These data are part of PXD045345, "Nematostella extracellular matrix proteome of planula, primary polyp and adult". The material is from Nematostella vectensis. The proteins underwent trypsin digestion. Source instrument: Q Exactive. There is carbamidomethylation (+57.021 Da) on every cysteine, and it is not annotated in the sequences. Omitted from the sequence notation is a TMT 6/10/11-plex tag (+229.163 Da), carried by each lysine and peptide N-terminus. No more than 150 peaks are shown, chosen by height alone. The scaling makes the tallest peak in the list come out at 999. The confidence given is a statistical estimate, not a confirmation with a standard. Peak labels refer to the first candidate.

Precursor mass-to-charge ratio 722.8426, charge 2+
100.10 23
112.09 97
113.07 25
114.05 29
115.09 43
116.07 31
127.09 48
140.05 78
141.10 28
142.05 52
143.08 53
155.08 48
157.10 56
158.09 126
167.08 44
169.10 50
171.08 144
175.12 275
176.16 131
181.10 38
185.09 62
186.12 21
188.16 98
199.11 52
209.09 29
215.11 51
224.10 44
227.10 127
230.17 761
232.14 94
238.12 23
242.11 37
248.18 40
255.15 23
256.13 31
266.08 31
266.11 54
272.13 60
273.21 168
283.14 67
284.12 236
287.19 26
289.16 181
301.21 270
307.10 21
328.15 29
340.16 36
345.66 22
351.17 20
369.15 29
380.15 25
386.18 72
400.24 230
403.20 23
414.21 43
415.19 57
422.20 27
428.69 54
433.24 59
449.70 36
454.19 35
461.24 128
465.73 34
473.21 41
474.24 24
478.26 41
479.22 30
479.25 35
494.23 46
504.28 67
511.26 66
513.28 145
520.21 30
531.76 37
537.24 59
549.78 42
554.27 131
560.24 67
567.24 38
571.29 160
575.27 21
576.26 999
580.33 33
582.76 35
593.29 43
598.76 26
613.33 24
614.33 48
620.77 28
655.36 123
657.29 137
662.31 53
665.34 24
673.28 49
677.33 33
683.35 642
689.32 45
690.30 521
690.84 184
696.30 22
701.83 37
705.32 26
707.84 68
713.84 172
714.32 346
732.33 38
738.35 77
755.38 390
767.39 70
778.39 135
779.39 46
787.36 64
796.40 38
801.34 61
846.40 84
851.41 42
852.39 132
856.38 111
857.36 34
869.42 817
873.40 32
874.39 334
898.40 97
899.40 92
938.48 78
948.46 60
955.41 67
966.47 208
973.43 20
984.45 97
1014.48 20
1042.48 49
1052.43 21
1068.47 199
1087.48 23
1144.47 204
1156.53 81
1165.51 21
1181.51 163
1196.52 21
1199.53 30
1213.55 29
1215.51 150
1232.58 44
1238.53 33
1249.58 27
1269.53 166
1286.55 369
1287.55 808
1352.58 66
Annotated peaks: 175.12 is y1 +R | 232.14 is y2 +G | 289.16 is y3 +G | 403.20 is y4 +N | 474.24 is y5 +A | 571.29 is y6 +P | 755.38 is y8 +PS | 869.42 is y9 +N | 984.45 is y10 +N(deam) | 1144.47 is y11 +C | 301.21 is b1 +A | 461.24 is b2 +C | 576.26 is b3 +N(deam) | 690.30 is b4 +N | 787.36 is b5 +P | 874.39 is b6 +S | 1042.48 is b8 +PA | 1156.53 is b9 +N | 1213.55 is b10 +G | 158.09 is y1-NH3 | 215.11 is y2-NH3 | 272.13 is y3-NH3 | 386.18 is y4-NH3 | 554.27 is y6-NH3 | 738.35 is y8-NH3 | 851.41 is y9-H2O | 852.39 is y9-NH3 | 673.28 is b4-NH3 | 856.38 is b6-H2O | 857.36 is b6-NH3 | 1196.52 is b10-NH3 | 273.21 is a1 | 433.24 is a2 | 662.31 is a4 | 846.40 is a6 | 1014.48 is a8 | 713.84 is p-H2O²⁺ | 714.32 is p-NH3²⁺ | 141.10 is internal PA-CO | 157.10 is internal PS-CO | 167.08 is internal PS-H2O | 169.10 is internal PA | 185.09 is internal PS | 238.12 is internal SPA-H2O | 256.13 is internal SPA | 283.14 is internal PAN | 340.16 is internal PANG | 112.09 is imm R-NH3 | 230.17 is whole tag
First choice: ACN(deam)NPSPANGGR
Certainty: 99%
Theoretical neutral mass: 1443.6728 Da; Intensity explained: 50%; Cleavages seen: 11 of 11; Protein's organism: Nematostella vectensis; Precursor neutral mass: 1443.671 Da; Order not fixed by the main ion series: none